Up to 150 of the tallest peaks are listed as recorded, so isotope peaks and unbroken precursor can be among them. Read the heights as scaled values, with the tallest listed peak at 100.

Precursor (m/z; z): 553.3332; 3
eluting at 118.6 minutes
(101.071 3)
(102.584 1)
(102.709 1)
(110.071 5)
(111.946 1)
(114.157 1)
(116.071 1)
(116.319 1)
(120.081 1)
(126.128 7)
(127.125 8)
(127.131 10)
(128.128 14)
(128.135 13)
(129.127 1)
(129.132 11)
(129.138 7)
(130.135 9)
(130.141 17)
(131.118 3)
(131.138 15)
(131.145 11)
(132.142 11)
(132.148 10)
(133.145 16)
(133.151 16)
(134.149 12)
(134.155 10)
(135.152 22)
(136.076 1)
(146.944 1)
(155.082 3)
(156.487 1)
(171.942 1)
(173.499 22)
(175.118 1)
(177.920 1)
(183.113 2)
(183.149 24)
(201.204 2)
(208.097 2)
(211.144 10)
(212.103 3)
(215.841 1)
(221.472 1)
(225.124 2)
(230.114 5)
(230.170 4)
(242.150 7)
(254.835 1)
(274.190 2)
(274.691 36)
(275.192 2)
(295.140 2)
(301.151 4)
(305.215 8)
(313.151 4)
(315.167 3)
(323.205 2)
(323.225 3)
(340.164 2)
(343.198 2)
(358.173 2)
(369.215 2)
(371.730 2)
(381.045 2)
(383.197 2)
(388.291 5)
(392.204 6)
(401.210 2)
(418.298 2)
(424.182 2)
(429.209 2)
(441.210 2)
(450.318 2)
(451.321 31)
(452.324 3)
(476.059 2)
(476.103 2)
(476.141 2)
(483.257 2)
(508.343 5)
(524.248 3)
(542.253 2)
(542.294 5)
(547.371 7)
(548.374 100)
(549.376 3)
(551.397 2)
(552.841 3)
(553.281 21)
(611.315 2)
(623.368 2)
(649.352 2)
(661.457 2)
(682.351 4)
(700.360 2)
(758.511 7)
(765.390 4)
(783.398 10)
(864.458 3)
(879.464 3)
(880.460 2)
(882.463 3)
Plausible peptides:
  LQTQASATVPIPK[+304.2071]	99%
PTMs: a TMTpro tag on K13
Monoisotopic mass: 1656.9735 Da
Precursor mass error: +2.6 ppm
Protein: Vigilin (Hdlbp, Q8VDJ3)
Species: Mus musculus
Neutral mass: 1656.978 Da
Residues the ladder does not order: L1-Q2, Q4-A5, S6-A7, T8-V9
Marked peaks: 548.374 = y2, 274.691 = y2^2, 451.321 = y1, 183.149 = int PI-CO, 135.152 = reporter, 130.141 = reporter, 133.151 = reporter, 133.145 = reporter, 131.138 = reporter, 128.128 = reporter, 128.135 = reporter, 134.149 = reporter, 129.132 = reporter, 131.145 = reporter, 132.142 = reporter, 211.144 = int PI, 134.155 = reporter, 783.398 = b8-H2O, 132.148 = reporter, 127.131 = reporter, 130.135 = reporter, 127.125 = reporter, 305.215 = intact tag, 129.138 = reporter, 242.150 = b2, 758.511 = y4, 126.128 = reporter, 230.114 = int QT, 542.294 = b5, 682.351 = b7-H2O, 301.151 = int TQA, 452.324 = y1 isotope, 212.103 = int QT-H2O, 101.071 = imm Q, 549.376 = y2 isotope, 882.463 = b9-H2O, 225.124 = b2-NH3, 429.209 = int QTQA, 343.198 = b3, 275.192 = y2^2 isotope, 661.457 = y3, 369.215 = int ATVP, 358.173 = int QTQ, 700.360 = b7, 611.315 = b6-H2O, 340.164 = int QTQ-H2O, 129.127 = reporter

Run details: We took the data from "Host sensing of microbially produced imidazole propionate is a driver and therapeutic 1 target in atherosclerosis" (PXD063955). The sample material stems from Mus musculus. The enzyme used for digestion was trypsin. Acquisition: HCD on Orbitrap Fusion.